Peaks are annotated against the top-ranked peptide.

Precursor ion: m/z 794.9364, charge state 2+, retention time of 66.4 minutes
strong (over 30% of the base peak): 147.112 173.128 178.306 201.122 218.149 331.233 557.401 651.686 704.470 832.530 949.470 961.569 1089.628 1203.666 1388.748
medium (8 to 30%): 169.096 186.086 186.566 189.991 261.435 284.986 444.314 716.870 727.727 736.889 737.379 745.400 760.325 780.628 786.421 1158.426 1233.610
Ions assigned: 1203.666 y10+ | 1388.748 y12+ | 331.233 y3+ | 961.569 y8+ | 218.149 y2+ | 1089.628 y9+ | 704.470 y6+ | 201.122 b2+ | 832.530 y7+ | 173.128 a2+ | 557.401 y5+ | 147.112 y1+ | 786.421 parent-NH3++ | 736.889 y13-NH3++ | 444.314 y4+ | 186.086 internal GQ | 745.400 y13++
Proposed peptide: VTGQNQEQFLLLAK - 0.99
Molecular formula: C71H117N19O22 | Bond coverage: 12 of 13 | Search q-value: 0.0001 | Protein's organism: Homo sapiens | Precursor neutral mass: 1587.858 Da | Order taken from the database: G3-Q4

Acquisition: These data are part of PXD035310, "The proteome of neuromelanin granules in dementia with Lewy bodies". Organism: Homo sapiens. The protease here was trypsin. Run on Orbitrap Fusion Lumos, fragmented with HCD.